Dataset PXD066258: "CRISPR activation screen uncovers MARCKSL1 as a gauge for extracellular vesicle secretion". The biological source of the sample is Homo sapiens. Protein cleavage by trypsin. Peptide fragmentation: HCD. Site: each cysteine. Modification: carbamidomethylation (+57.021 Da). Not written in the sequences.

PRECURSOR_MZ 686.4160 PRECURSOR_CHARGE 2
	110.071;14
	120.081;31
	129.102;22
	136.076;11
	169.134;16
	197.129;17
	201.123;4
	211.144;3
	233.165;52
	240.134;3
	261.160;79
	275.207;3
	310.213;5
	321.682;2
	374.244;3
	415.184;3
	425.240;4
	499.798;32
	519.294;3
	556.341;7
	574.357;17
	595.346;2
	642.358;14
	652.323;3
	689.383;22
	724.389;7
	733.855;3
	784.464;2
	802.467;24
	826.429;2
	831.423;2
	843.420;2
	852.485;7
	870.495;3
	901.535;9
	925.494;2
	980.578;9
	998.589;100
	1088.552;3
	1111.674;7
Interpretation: FLIPVLN[Deamidated]GLEKK
Probability correct: 99%
Mods: deamidation on N7 | Formula: C66H110N14O17 | Mass error: +0.1 ppm | Protein: Symplekin (SYMPK, Q92797) | Location: 890-901 | Organism: Homo sapiens | Observed mass: 1370.817 Da | Order not shown by the fragments: F1-L2, G8-E10
Fragment assignments: 120.081 is F immonium, 129.102 is y1-H2O, 169.134 is int(PV-CO), 197.129 is int(PV), 211.144 is int(IP), 233.165 is a2, 261.160 is b2, 275.207 is y2, 310.213 is int(IPV), 374.244 is b3, 415.184 is int(N[Deamidated]GLE), 425.240 is int(PVLN[Deamidated]), 499.798 is y9 2+, 556.341 is y10 2+, 574.357 is y5, 595.346 is int(PVLN[Deamidated]GL), 689.383 is y6, 784.464 is y7-H2O, 802.467 is y7, 901.535 is y8, 980.578 is y9-H2O, 998.589 is y9, 1111.674 is y10